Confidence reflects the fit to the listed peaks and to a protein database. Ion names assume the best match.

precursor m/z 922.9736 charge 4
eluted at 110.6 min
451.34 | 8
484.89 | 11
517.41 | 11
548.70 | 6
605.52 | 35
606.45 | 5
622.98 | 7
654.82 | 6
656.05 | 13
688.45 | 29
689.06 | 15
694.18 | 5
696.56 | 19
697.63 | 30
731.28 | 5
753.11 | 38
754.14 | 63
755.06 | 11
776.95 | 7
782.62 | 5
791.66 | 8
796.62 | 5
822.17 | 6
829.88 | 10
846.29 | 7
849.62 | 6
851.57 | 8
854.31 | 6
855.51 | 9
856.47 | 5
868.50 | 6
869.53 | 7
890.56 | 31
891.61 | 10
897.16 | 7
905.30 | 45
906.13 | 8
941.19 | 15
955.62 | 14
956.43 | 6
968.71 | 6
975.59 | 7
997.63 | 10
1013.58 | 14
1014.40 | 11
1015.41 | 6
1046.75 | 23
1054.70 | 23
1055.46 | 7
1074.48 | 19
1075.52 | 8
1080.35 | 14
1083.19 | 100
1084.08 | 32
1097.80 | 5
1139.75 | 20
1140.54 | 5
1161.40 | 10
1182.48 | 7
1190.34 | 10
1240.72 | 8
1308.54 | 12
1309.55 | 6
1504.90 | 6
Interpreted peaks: y5 694.18, y6 +C(cam) 854.31, y8 +FC(cam) 1161.40, y9 +F 1308.54, y9++ 654.82, y14++ 890.56, y15++ +T 941.19, y16++ +L 997.63, y17++ +N 1054.70, y18++ +G 1083.19, y19++ +L 1139.75, y20++ +T 1190.34, y21++ +T 1240.72, b2 +(tmtpro)-LV 517.41, b5 +PLQ 855.51, b6 +I 968.71, b6++ 484.89, b8++ +QL 605.52, b9++ +T 656.05, b14++ 905.30, b15++ +T 955.62, b20-H2O++ 1182.48, b5 M+1 856.47, y9 M+1 1309.55
Hits:
- (tmtpro)-LVPLQIQLTTLGNLTPSSTVFFC(cam)C(cam)DM(ox)QER, probability 99%
Elemental formula: C155[13C]7H263N39[15N]2O50S3 | Theoretical neutral mass: 3687.8635 Da | Precursor error: +0.5 ppm | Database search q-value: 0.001 | Source protein: Isochorismatase domain-containing protein 1 (ISOC1, Q96CN7) | Residues: 97-125 | Stretches of unproven order: L1-V2, P3-Q5, Q7-L8, P16-V20, F22-C23, D25-R29

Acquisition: The sample under study is from Homo sapiens. Recorded for this sample: material: retina (macular punch inferior to fovea); mixed in multiplex: post-mortem interval 12 h and 18 h, 7 donors; fraction: high pH fraction 40% acetonitrile. The enzyme used for digestion was trypsin. Which instrument and fragmentation? Orbitrap Eclipse and CID. Expect fragment mass errors of up to 0.5 m/z.